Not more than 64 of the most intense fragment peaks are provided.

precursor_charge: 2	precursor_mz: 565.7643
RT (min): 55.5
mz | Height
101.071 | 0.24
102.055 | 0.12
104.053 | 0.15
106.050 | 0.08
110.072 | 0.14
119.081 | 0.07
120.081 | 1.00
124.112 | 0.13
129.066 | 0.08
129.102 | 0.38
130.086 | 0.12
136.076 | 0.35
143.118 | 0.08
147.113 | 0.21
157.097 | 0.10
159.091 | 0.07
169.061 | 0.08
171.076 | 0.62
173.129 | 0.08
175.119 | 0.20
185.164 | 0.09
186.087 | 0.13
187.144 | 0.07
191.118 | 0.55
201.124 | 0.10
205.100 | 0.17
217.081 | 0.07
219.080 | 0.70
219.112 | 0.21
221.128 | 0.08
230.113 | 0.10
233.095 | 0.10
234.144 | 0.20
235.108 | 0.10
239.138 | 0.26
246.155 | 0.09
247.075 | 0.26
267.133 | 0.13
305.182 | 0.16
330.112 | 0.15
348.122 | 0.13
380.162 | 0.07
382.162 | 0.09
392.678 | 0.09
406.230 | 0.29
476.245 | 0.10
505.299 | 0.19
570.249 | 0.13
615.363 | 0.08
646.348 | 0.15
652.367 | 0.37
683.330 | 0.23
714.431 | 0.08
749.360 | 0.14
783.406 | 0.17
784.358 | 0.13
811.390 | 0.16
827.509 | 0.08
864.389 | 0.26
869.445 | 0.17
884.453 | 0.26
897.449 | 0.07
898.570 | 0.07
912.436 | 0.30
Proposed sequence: DMTMFVTASK (99%)
Modified residues: none
Formula: C48H79N11O16S2
Calculated monoisotopic mass: 1129.5148 Da
Mass error: -0.6 ppm
Explained intensity: 41%
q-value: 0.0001
Protein: Eukaryotic translation initiation factor 3 subunit I (EIF3I, Q13347)
Organism: Homo sapiens
Observed mass: 1129.514 Da
Residues the ladder does not order: D1-M2
Explained peaks: imm. M (104.053) | imm. F (120.081) | y1-H2O (129.102) | y1-NH3 (130.086) | y1 (147.113) | a2 (219.080) | y2 (234.144) | b2 (247.075) | y3 (305.182) | b3-H2O (330.112) | b3 (348.122) | int. TMF (380.162) | y4 (406.230) | y5 (505.299) | y6 (652.367) | y7 (783.406) | y8 (884.453)

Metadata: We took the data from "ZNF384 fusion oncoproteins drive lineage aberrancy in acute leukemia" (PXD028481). The sample material stems from Homo sapiens. The sample: extract: RIME chromatin immunoprecipitation. enzyme=trypsin. Fragmentation: HCD; instrument: Q Exactive.